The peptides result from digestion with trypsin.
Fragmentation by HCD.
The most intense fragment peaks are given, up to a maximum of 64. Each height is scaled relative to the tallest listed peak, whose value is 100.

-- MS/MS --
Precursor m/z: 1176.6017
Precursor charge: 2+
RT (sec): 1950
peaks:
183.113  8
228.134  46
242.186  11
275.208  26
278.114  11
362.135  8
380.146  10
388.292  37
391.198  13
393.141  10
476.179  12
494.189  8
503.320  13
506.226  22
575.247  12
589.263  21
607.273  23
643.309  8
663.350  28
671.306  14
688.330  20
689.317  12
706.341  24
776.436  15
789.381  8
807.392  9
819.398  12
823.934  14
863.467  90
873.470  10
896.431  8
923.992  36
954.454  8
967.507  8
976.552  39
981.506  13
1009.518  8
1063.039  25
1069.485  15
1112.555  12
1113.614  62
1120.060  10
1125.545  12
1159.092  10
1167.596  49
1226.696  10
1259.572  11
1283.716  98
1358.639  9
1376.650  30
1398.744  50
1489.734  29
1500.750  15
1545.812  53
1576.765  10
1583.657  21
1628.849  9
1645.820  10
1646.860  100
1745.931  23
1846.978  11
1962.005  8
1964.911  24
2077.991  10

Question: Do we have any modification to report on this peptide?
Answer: Modified: yes (carbamidomethylation on C16).

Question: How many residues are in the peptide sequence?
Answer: The peptide has 20 residues.

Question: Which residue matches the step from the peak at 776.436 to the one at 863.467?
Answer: Spacing 87.031 -> serine (S), residue mass 87.032.

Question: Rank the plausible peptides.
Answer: LNYDTVTFDGLHISLC[+57.0215]DLKK, 99%

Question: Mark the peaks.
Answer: {"275.208": "y2 +KK", "388.292": "y3 +L", "503.320": "y4 +D", "663.350": "y5 +C[+57.0215]", "776.436": "y6 +L", "863.467": "y7 +S", "976.552": "y8 +I", "1113.614": "y9 +H", "1226.696": "y10 +L", "1283.716": "y11 +G", "1398.744": "y12 +D", "1545.812": "y13 +F", "1646.860": "y14 +T", "823.934": "y14++", "1745.931": "y15 +V", "873.470": "y15++", "1846.978": "y16 +T", "923.992": "y16++", "1962.005": "y17 +D", "981.506": "y17++", "1063.039": "y18++ +Y", "1120.060": "y19++ +N", "228.134": "b2 +LN", "391.198": "b3 +Y", "506.226": "b4 +D", "607.273": "b5 +T", "706.341": "b6 +V", "807.392": "b7 +T", "954.454": "b8 +F", "1069.485": "b9 +D", "1376.650": "b12 +GLH", "1489.734": "b13 +I", "1576.765": "b14 +S", "1964.911": "b17 +LC[+57.0215]D", "2077.991": "b18 +L", "1628.849": "y14-H2O", "589.263": "b5-H2O", "688.330": "b6-H2O", "689.317": "b6-NH3", "789.381": "b7-H2O", "1358.639": "b12-H2O", "1167.596": "parent-H2O++", "242.186": "LK internal", "278.114": "NY internal", "362.135": "YDT-H2O internal", "380.146": "YDT internal", "393.141": "NYD internal", "476.179": "SLC[+57.0215]D internal", "494.189": "NYDT internal"}

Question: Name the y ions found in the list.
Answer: y2, y3, y4, y5, y6, y7, y8, y9, y10, y11, y12, y13, y14, y15, y16, y17, y18 and y19.

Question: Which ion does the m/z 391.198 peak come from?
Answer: The m/z 391.198 peak is b3, meaning the first 3 residues (LNY), charge 1+.